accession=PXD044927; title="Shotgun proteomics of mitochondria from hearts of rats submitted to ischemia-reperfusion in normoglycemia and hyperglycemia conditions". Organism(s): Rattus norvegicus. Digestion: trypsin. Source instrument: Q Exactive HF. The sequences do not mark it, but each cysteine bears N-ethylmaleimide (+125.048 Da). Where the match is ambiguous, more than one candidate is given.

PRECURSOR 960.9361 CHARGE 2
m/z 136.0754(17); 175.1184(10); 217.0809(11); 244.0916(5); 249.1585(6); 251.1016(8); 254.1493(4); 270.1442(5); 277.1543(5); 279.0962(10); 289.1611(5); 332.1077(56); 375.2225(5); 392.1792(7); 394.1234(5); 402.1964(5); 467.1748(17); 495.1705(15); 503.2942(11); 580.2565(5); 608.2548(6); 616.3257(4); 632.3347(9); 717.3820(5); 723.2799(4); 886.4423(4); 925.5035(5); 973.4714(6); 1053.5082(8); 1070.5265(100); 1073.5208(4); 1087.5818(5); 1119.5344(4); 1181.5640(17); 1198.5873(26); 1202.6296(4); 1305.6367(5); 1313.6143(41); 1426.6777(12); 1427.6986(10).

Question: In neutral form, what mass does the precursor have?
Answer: The calculation (m/z − 1.00728) × 2 returns 1919.858 Da.

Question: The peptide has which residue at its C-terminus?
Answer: Arginine (R).

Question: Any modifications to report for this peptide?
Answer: The answer is no.

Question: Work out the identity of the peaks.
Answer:
* 175.1184 = y1
* 289.1611 = y2
* 503.2942 = y4
* 632.3347 = y5
* 973.4714 = y7
* 1070.5265 = y8
* 1198.5873 = y9
* 1313.6143 = y10
* 217.0809 = b2
* 332.1077 = b3
* 495.1705 = b4
* 608.2548 = b5
* 723.2799 = b6
* 1053.5082 = y8-NH3
* 1181.5640 = y9-NH3
* 467.1748 = a4
* 580.2565 = a5
* 244.0916 = int. DQ
* 249.1585 = int. YL-CO
* 251.1016 = int. DY-CO
* 277.1543 = int. YL
* 279.0962 = int. DY
* 392.1792 = int. DYL
* 394.1234 = int. DDY
* 136.0754 = imm Y

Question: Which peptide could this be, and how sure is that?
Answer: TDDYLDQPCLETINR [confident, 99%]